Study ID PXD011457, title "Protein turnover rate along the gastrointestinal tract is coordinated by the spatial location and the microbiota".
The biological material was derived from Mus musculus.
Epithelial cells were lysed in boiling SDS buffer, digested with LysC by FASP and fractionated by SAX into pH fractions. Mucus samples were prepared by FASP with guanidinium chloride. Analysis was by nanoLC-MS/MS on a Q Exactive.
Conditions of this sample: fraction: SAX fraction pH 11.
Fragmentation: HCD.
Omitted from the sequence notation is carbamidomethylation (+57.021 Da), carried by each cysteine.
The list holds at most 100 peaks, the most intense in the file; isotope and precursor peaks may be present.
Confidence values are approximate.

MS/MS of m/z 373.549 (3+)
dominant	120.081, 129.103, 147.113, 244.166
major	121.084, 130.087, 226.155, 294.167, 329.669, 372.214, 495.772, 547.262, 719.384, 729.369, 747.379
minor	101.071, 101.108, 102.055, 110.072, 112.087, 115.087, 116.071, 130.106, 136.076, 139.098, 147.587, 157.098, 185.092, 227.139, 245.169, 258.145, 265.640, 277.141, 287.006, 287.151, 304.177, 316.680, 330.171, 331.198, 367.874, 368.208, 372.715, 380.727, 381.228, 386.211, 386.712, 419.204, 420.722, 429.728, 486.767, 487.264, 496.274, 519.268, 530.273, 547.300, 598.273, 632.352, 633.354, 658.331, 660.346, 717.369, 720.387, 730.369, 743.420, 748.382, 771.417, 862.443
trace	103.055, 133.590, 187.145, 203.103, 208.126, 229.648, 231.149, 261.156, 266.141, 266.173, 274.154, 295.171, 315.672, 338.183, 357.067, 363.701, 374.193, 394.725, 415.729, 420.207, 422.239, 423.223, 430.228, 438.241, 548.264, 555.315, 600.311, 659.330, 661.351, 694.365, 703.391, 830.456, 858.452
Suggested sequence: KFRDQLSPK, probability 99%
Mods: none; Calculated mass: 1117.6244 Da; Explained intensity: 63%; Protein: Unconventional myosin-Ia (Myo1a, O88329); Order not fixed by the main ion series: R3-D4
Fragment annotation: 129.103: y1-H2O | 120.081: imm(F) | 244.166: y2 | 147.113: y1 | 495.772: y8(2+) | 130.087: y1-NH3 | 226.155: y2-H2O | 329.669: b5-NH3(2+) | 121.084: imm(F) iso1 | 547.262: internal FRDQ | 658.331: b5-NH3 | 496.274: y8(2+) iso1 | 331.198: y3 | 265.640: b4-NH3(2+) | 419.204: internal FRD | 429.728: b7-NH3(2+) | 530.273: b4-NH3 | 386.211: b6-NH3(2+) | 367.874: prec-NH3(3+) | 130.106: y1-H2O iso1 | 330.171: b5-NH3(2+) iso1 | 486.767: b8(2+) | 157.098: y3-H2O(2+) | 245.169: y2 iso1 | 771.417: b6-NH3 | 227.139: y2-NH3 | 368.208: prec-NH3(3+) iso1 | 101.108: a1 | 185.092: internal SP | 112.087: imm(R-NH3) | 304.177: internal FR | 547.300: b4 | 101.071: imm(Q) | 386.712: b6-NH3(2+) iso1 | 394.725: b6(2+) | 659.330: b5-NH3 iso1 | 548.264: internal FRDQ iso1 | 438.241: b7(2+) | 266.141: b4-NH3(2+) iso1 | 274.154: b4(2+) | 430.228: b7-NH3(2+) iso1 | 338.183: b5(2+) | 858.452: b7-NH3 | 422.239: y7(2+) | 420.207: internal FRD iso1 | 208.126: b3-NH3(2+) | 555.315: y5-NH3